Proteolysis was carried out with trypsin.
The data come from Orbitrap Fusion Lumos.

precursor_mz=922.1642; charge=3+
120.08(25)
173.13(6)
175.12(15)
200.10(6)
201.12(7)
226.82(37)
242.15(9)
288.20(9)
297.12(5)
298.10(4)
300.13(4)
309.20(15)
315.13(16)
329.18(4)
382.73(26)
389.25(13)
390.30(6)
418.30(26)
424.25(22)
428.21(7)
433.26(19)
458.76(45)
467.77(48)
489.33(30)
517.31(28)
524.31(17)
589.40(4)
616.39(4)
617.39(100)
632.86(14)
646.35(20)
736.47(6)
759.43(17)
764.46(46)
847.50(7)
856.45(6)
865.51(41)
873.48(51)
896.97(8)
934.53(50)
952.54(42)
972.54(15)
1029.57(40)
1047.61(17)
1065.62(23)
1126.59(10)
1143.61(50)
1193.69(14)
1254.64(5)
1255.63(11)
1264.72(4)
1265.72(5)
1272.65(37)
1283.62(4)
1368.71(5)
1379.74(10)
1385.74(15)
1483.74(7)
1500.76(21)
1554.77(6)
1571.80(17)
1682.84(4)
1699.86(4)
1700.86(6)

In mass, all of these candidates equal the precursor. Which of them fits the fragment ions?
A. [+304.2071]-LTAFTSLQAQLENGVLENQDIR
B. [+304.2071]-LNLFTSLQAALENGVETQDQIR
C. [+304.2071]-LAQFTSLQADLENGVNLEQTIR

C
How many b and y ions match? 3 for A, 3 for B and 25 for C.

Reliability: 99%
What each peak is:
| m/z | ion |
|---|---|
| 120.08 | F immonium |
| 173.13 | int SL-28 |
| 175.12 | y1 |
| 200.10 | int AQ |
| 201.12 | int SL |
| 242.15 | int LQ |
| 288.20 | y2 |
| 315.13 | int QAD |
| 329.18 | int SLQ |
| 389.25 | y3 |
| 390.30 | a1 |
| 418.30 | b1 |
| 428.21 | int LQAD |
| 489.33 | b2 |
| 517.31 | y4 |
| 589.40 | a3 |
| 617.39 | b3 |
| 646.35 | y5 |
| 736.47 | a4 |
| 759.43 | y6 |
| 764.46 | b4 |
| 847.50 | b5-18 |
| 856.45 | y7-17 |
| 865.51 | b5 |
| 873.48 | y7 |
| 934.53 | b6-18 |
| 952.54 | b6 |
| 972.54 | y8 |
| 1029.57 | y9 |
| 1047.61 | b7-18 |
| 1065.62 | b7 |
| 1126.59 | y10-17 |
| 1143.61 | y10 |
| 1193.69 | b8 |
| 1254.64 | y11-18 |
| 1255.63 | y11-17 |
| 1264.72 | b9 |
| 1265.72 | b9 isotope |
| 1272.65 | y11 |
| 1368.71 | y12-17 |
| 1379.74 | b10 |
| 1385.74 | y12 |
| 1483.74 | y13-17 |
| 1500.76 | y13 |
| 1554.77 | y14-17 |
| 1571.80 | y14 |
| 1682.84 | y15-17 |
| 1699.86 | y15 |
| 1700.86 | y15 isotope |